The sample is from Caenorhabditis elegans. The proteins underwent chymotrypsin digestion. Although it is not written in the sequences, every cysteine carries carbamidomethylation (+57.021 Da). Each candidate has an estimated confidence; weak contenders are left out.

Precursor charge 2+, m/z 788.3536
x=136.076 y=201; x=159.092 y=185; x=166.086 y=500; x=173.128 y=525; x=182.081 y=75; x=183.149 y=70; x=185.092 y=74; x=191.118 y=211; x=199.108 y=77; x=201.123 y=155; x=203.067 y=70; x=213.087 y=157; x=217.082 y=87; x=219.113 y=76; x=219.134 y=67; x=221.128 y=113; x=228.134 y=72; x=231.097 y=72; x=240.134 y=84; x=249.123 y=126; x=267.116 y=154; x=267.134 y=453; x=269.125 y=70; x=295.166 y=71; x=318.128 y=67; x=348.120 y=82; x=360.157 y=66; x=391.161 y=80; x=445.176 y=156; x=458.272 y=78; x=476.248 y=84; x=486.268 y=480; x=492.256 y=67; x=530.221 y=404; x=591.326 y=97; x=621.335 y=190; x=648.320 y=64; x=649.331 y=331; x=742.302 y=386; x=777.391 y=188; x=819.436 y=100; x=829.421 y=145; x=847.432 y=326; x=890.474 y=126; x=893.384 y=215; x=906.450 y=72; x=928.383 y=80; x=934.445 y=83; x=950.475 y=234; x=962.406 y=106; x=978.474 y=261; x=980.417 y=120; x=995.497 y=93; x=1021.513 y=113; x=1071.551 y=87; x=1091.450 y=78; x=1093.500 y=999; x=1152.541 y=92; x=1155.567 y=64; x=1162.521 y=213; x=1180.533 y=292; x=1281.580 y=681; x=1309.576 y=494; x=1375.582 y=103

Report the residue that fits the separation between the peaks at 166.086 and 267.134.
The two peaks differ by 101.048; this matches threonine (T), residue mass 101.048.

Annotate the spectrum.
136.08 (Y immonium); 166.09 (y1); 173.13 (a2); 199.11 (int PT); 201.12 (b2); 203.07 (int DS); 213.09 (int ET-H2O); 217.08 (int SE); 231.10 (int ET); 249.12 (y2-H2O); 267.13 (y2); 318.13 (int SET); 348.12 (int TMD); 445.18 (int PTMD); 458.27 (a4); 486.27 (b4); 621.34 (a5); 649.33 (b5); 819.44 (a7); 829.42 (b7-H2O); 847.43 (b7); 950.48 (a8); 978.47 (b8); 1093.50 (b9); 1152.54 (a10); 1162.52 (b10-H2O); 1180.53 (b10); 1281.58 (a11); 1309.58 (b11); 1375.58 (y11)

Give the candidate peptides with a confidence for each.
SIERYPTMDSETF, 99%

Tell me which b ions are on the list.
b2, b4, b5, b7, b8, b9, b10 and b11.

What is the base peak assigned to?
The m/z 1093.500 peak is b9, meaning the first 9 residues (SIERYPTMD), charge 1+.

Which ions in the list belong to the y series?
y1, y2 and y11.

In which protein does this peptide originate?
Large ribosomal subunit protein uL2 C-terminal domain-containing protein (mrpl-2, O45110), residues 176 to 188.